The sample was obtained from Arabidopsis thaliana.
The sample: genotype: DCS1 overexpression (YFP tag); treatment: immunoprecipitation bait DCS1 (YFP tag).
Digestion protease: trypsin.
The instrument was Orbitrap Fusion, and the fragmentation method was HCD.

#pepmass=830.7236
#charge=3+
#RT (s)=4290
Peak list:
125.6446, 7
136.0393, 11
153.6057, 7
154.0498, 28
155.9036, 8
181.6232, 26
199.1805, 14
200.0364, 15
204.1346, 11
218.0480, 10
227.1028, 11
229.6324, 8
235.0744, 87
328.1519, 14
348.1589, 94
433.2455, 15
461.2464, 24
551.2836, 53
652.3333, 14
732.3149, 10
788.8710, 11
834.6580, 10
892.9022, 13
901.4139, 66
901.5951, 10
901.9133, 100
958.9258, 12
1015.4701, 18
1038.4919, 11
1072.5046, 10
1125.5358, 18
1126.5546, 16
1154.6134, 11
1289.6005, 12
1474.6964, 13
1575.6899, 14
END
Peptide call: SM[Oxidation]LILDPETGEYSEEKTPSYGK [confident, 99%]
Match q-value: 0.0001
Termini: one end was not made by the enzyme
Explained peaks: y2 (204.1346); PE internal (227.1028); b2 (235.0744); PET internal (328.1519); b3 (348.1589); a4 (433.2455); b4 (461.2464); y5 (551.2836); y6 (652.3333); y16-NH3(2+) (892.9022); y16(2+) (901.4139); y16(2+)+i (901.9133); y17(2+) (958.9258); y18(2+) (1015.4701); y10 (1125.5358); y13 (1474.6964)